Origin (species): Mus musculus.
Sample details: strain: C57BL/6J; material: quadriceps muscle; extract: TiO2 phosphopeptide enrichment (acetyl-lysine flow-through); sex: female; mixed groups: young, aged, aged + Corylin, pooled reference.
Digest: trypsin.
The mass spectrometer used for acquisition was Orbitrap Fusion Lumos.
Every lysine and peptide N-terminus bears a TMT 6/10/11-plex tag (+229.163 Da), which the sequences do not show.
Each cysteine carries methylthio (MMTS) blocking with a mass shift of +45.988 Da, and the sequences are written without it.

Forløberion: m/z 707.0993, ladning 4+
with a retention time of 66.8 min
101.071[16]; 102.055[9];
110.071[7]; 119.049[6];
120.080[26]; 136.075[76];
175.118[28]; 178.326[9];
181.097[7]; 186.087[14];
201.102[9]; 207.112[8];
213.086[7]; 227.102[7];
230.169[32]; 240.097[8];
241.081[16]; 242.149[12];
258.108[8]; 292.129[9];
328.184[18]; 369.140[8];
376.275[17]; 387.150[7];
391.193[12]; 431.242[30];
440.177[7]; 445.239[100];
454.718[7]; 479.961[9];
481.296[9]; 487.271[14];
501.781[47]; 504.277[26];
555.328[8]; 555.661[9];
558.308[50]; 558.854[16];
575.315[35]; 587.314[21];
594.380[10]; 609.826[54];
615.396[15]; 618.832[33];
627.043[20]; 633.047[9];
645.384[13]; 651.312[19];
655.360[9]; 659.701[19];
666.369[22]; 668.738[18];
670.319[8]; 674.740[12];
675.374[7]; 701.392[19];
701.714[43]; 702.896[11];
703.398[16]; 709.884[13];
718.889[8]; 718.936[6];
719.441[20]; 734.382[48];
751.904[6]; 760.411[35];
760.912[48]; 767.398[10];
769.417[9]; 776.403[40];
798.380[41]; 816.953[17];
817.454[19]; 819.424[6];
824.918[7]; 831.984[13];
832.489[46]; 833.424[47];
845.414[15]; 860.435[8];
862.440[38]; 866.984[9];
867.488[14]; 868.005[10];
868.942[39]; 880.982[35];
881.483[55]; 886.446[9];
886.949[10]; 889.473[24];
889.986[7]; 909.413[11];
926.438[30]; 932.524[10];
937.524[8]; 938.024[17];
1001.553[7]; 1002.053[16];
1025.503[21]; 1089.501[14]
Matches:
1. QEAPPHIFSISDNAYQFM(+15.99)LTDR	99%
Precursor error: -0.4 ppm | Explained intensity: 54% | Cleavages seen: 18 of 21 | Stretches of unproven order: Q1-E2, P5-H6, T20-D21
Marked peaks: 101.071 is imm(Q) | 102.055 is imm(E) | 110.071 is imm(H) | 120.080 is imm(F) | 136.075 is imm(Y) | 175.118 is y(1) | 186.087 is NA internal | 230.169 is cleaved tag | 292.129 is YQ internal | 391.193 is y(3) | 445.239 is b(6)^2+ | 454.718 is y(7)-H2O^2+ | 487.271 is b(2) | 501.781 is b(7)^2+ | 504.277 is y(4) | 558.308 is b(3) | 575.315 is b(8)^2+ | 587.314 is y(5)-CH4SO | 609.826 is b(9)-H2O^2+ | 618.832 is b(9)^2+ | 651.312 is y(5) | 655.360 is b(4) | 666.369 is b(10)-H2O^2+ | 675.374 is b(10)^2+ | 709.884 is b(11)-H2O^2+ | 718.889 is b(11)^2+ | 734.382 is y(6)-CH4SO | 767.398 is b(12)-H2O^2+ | 776.403 is b(12)^2+ | 798.380 is y(6) | 824.918 is b(13)-NH3^2+ | 833.424 is b(13)^2+ | 860.435 is b(14)-NH3^2+ | 862.440 is y(7)-CH4SO | 868.942 is b(14)^2+ | 889.473 is b(6) | 909.413 is y(7)-NH3 | 926.438 is y(7) | 1025.503 is y(8)-CH4SO | 1089.501 is y(8)